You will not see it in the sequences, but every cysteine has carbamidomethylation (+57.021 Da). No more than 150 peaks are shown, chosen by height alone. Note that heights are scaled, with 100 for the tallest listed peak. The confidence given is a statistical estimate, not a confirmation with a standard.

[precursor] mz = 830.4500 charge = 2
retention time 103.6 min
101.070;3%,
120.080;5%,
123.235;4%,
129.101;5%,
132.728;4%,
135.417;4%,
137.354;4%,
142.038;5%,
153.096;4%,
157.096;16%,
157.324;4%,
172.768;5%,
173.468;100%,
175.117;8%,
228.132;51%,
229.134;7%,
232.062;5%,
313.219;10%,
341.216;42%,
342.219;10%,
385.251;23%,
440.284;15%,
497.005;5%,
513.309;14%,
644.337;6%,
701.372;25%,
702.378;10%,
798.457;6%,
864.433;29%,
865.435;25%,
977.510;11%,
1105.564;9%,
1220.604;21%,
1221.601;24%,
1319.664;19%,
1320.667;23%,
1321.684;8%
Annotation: 175.12 -> y1, 385.25 -> y3, 513.31 -> y4, 701.37 -> y6, 864.43 -> y7, 977.51 -> y8, 1105.56 -> y9, 1220.60 -> y10, 1319.66 -> y11, 157.10 -> b1, 228.13 -> b2, 341.22 -> b3, 440.28 -> b4, 129.10 -> a1, 313.22 -> a3, 101.07 -> imm Q, 229.13 -> b2 isotope, 342.22 -> b3 isotope, 702.38 -> y6 isotope, 865.44 -> y7 isotope, 1221.60 -> y10 isotope, 1320.67 -> y11 isotope
Match: [Carbamyl]-LAIVDQLYGMQPLR [good]
Chemical formula: C74H122N20O21S
Calculated mass: 1658.8814 Da
Intensity explained: 71%
Bonds covered: 11 of 13
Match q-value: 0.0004
Precursor neutral mass: 1658.885 Da
Residues whose order the peaks leave open: G9-M10, P12-L13

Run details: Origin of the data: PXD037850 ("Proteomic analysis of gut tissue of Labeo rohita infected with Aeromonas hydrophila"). The sample comes from Labeo rohita. Sample conditions: material: intestine tissue; treatment: vehicle (PBS injection); time: 48 hours post infection. Cleavage enzyme: trypsin. The spectra come from Orbitrap Fusion, and fragmentation was by HCD.